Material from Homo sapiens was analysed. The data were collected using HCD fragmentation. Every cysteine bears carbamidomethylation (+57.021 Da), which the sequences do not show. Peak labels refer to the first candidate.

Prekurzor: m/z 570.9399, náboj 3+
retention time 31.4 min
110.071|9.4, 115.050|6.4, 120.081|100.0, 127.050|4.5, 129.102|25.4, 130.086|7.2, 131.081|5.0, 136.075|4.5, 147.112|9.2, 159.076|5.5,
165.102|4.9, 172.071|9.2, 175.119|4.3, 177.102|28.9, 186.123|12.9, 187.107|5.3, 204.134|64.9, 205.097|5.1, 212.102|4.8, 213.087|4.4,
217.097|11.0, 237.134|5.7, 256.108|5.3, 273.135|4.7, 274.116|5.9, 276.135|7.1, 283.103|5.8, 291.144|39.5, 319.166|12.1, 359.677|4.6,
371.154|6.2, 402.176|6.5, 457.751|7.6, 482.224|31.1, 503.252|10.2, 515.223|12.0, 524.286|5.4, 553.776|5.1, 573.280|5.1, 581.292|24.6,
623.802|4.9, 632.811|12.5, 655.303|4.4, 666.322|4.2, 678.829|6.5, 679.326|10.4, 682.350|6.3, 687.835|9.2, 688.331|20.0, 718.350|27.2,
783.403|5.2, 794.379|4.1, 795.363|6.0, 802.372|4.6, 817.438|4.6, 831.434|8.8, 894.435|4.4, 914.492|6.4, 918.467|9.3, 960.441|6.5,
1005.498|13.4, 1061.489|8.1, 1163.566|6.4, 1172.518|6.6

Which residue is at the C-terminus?
Lysine (K).

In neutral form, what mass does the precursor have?
Evaluating 3 × (m/z − 1.00728) gives 1709.798 Da.

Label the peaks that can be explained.
y1 +K: 147.112
y2 +G: 204.134
y4 +YD: 482.224
y5 +V: 581.292
y6 +H: 718.350
y6^2+: 359.677
y7 +L: 831.434
y8 +S: 918.467
y9 +S: 1005.498
y9^2+: 503.252
y10^2+ +T: 553.776
y11 +G: 1163.566
y12^2+ +T: 632.811
b2 +GG: 115.050
b3 +G: 172.071
y1-H2O: 129.102
y1-NH3: 130.086
y2-H2O: 186.123
y2-NH3: 187.107
y11-H2O^2+: 573.280
y12-H2O^2+: 623.802
y13-NH3^2+: 688.331
TG-CO internal: 131.081
TG internal: 159.076
GF-CO internal: 177.102
GF internal: 205.097
HV internal: 237.134
FQ internal: 276.135
HVYD internal: 515.223
imm H: 110.071
imm F: 120.081
imm Y: 136.075

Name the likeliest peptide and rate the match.
GGGFQTGTSSLHVYDGK
Match confidence: near certain, 99%

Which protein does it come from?
Cholinesterase (BCHE, P06276), residues 143 to 159.

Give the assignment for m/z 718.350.
The ion y6 gives the peak at m/z 718.350; it corresponds to the last 6 residues (HVYDGK), charge 1+.

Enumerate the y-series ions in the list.
y1, y2, y4, y5, y6, y7, y8, y9, y10, y11 and y12.